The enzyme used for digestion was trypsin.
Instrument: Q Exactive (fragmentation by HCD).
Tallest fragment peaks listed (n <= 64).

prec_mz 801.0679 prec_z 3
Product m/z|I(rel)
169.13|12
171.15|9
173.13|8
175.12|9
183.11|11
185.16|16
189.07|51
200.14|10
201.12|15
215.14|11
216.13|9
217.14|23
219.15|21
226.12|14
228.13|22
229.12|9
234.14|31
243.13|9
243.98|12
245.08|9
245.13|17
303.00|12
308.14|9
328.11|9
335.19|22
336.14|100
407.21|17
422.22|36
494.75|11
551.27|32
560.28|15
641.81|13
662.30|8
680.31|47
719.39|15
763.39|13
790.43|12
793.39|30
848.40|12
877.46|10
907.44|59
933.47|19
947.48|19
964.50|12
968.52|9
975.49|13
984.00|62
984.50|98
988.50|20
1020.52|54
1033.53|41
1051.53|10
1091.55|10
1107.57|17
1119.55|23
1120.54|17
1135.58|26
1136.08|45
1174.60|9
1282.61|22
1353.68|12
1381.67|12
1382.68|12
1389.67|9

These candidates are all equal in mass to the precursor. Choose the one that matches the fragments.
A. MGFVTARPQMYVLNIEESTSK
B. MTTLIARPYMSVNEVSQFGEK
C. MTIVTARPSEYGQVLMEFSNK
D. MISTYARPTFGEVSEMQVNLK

The answer is A, MGFVTARPQMYVLNIEESTSK.

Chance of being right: 0.99
Matched peaks: 336.14 = b3; 984.50 = y17++ M+1; 984.00 = y17++; 907.44 = y8; 1020.52 = y9; 189.07 = b2; 680.31 = y6; 1136.08 = y20++ M+1; 1033.53 = y18++; 422.22 = y4; 551.27 = y5; 234.14 = y2; 793.39 = y7; 1135.58 = y20++; 335.19 = y3; 1282.61 = b11; 228.13 = internal LN; 988.50 = b9; 933.47 = y16++; 560.28 = b10++; 201.12 = internal VT; 226.12 = internal PQ; 641.81 = b11++; 763.39 = b7; 975.49 = y17-NH3++; 1382.68 = b12 M+1; 1381.67 = b12; 1353.68 = a12; 494.75 = b9++; 215.14 = internal IE-CO; 183.11 = internal VT-H2O; 200.14 = internal LN-CO; 243.13 = internal IE; 308.14 = a3; 216.13 = y2-H2O; 173.13 = internal VT-CO; 662.30 = y6-H2O